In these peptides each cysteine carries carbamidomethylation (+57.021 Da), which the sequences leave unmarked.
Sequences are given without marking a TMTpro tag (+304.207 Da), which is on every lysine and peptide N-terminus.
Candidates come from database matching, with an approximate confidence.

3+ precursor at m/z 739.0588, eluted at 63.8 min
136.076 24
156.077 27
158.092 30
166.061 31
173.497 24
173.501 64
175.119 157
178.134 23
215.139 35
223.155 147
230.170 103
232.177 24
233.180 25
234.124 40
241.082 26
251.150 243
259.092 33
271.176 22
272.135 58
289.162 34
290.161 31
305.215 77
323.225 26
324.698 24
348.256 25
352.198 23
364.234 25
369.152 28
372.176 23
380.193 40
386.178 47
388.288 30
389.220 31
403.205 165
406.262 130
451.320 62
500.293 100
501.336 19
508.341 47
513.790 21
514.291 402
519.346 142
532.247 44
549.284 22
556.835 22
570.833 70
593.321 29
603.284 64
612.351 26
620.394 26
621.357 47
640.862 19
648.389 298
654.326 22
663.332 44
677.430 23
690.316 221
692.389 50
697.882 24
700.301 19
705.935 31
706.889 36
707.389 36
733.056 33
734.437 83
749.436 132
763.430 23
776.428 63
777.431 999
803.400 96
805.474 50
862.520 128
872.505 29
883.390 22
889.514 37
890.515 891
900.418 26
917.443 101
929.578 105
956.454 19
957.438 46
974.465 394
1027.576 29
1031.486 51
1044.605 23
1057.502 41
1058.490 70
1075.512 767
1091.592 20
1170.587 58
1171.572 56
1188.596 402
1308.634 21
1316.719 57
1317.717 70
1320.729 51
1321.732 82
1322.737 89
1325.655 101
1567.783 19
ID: TLEELHLTGNLSAENNR
Confidence in the match: very high
PTMs: only the fixed ones; Formula: C87[13C]7H156N26[15N]2O33; Share of listed intensity explained: 80%; From protein: Volume-regulated anion channel subunit LRRC8A (Lrrc8a, Q4V8I7); Residues: 517-533; Protein's organism: Rattus norvegicus; Measured neutral mass: 2214.155 Da
Ion assignments: b4 777.431, b5 890.515, y10 1075.512, b6++ 514.291, y11 1188.596, y9 974.465, b3 648.389, internal LH 251.150, y6 690.316, y3 403.205, y1 175.119, internal LH-CO 223.155, b2 519.346, a4 749.436, b1 406.262, a5 862.520, y8 917.443, y12 1325.655, y7 803.400, tag ion 305.215, b7++ 570.833, y10-NH3 1058.490, y5 603.284, y2-NH3 272.135, y11-H2O 1170.587, y11-NH3 1171.572, b8++ 621.357, y3-NH3 386.178, y9-NH3 957.438, y12++ 663.332, y4 532.247, y10-H2O 1057.502, internal ELH 380.193, b10++ iso1 707.389, b10++ 706.889, internal LT 215.139, y2 289.162, parent-H2O+++ 733.056, internal EE 259.092, y1-NH3 158.092, b6 1027.576, b5-H2O 872.505, internal EE-H2O 241.082, b8-H2O++ 612.351, a3 620.394, y8-NH3 900.418, internal LHL 364.234, b10-H2O++ 697.882, internal HLT 352.198, b11++ 763.430, internal LEE 372.176, y12-H2O++ 654.326, y12-NH3 1308.634, y9-H2O 956.454, b9-H2O++ 640.862, b2-H2O 501.336, y14 1567.783

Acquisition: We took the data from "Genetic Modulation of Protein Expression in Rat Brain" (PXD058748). The material is from Rattus norvegicus. The sample: material: whole brain. The digestion used trypsin. These are HCD spectra acquired on Orbitrap Fusion.